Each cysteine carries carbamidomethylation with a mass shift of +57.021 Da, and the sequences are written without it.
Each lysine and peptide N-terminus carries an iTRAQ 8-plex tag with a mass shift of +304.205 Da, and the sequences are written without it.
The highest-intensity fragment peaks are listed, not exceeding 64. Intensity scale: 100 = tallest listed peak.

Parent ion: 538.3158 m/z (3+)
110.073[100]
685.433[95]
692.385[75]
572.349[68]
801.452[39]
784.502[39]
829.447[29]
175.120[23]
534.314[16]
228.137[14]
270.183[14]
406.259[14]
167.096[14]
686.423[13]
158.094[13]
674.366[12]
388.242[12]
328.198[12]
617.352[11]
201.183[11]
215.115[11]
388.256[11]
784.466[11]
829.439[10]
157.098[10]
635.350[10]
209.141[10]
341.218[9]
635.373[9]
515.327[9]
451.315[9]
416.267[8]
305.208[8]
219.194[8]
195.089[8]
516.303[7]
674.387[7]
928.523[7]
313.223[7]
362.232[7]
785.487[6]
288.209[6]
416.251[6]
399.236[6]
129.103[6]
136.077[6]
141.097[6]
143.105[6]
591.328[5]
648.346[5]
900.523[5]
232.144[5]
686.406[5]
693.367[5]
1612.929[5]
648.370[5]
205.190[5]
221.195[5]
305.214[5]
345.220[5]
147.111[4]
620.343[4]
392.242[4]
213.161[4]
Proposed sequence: TQTGHVLGVALGR - 0.99
Calculated mass: 1611.9363 Da
Mass error: -6.7 ppm
Cleavages seen: 12 of 12
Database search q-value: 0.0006
Protein match: Ring finger protein 213 (RNF213, A0ABI7Z923)
Position in protein: 4618-4630
Measured neutral mass: 1611.926 Da
Order taken from the database: none
Peak labels:
175.120: y1
232.144: y2
345.220: y3
416.267: y4
515.327: y5
572.349: y6
685.433: y7
784.502: y8
406.259: b1
534.314: b2
635.373: b3
692.385: b4
829.447: b5
928.523: b6
158.094: y1-NH3
215.115: y2-NH3
328.198: y3-NH3
399.236: y4-NH3
516.303: b2-H2O
617.352: b3-H2O
674.387: b4-H2O
801.452: a5
900.523: a6
1612.929: precursor
129.103: int(GV-CO)
157.098: int(GV)
195.089: int(GH)
213.161: int(VL)
270.183: int(VLG)
341.218: int(LGVA)
110.073: Imm-H
305.214: cleaved tag

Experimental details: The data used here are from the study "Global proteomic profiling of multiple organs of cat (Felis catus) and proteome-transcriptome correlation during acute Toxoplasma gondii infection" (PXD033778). The sample was obtained from Felis catus. Recorded for this sample: time: 7 days post-infection. The peptides come from proteins digested with trypsin. The peptides were measured on TripleTOF 5600.